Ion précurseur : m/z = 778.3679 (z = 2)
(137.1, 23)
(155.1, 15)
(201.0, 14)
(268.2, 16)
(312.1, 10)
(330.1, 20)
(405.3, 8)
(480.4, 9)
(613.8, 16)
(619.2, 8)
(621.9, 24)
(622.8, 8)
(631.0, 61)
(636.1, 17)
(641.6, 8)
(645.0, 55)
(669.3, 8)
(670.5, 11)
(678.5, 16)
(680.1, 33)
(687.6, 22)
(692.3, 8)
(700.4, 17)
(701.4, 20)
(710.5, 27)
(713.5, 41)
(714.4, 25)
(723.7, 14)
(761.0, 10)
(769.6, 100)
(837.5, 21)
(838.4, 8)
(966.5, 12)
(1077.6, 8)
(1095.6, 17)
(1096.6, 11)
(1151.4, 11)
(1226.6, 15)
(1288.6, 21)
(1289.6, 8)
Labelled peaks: 155.1: y1, 268.2: y2, 405.3: y3, 700.4: y5, 837.5: y6, 966.5: y7, 1095.6: y8, 1226.6: y9, 613.8: y9^2, 678.5: y10^2, 201.0: b2, 330.1: b3, 1151.4: b9, 1288.6: b10, 645.0: b10^2, 701.4: b11^2, 137.1: y1-H2O, 1077.6: y8-H2O, 669.3: y10-H2O^2, 312.1: b3-H2O, 692.3: b11-H2O^2, 769.6: prec-H2O^2, 838.4: y6 13C, 1096.6: y8 13C, 1289.6: b10 13C
Peptide call: EAEMEEHR(+10.01)EHIK(+8.01)
Conf.: 0.99
Also possible: -
Modified residues: a heavy SILAC label on R8 and a heavy SILAC label on K12
Chemical formula: C51[13C]12H100N14[15N]6O23S
Calculated monoisotopic mass: 1554.7216 Da
Precursor error: -0.2 ppm
Explained intensity: 60%
Bonds covered: 9 of 11
Protein match: Eukaryotic translation initiation factor 4 gamma 1 (EIF4G1, Q04637)
Protein's organism: Homo sapiens
Observed mass: 1554.721 Da

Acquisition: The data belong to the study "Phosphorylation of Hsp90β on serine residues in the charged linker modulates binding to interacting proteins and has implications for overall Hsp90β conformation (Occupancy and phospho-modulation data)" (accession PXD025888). Sample species: Homo sapiens. Mass spectrometer used: Orbitrap Fusion. Low-resolution MS/MS; allow 0.5 m/z on fragment masses.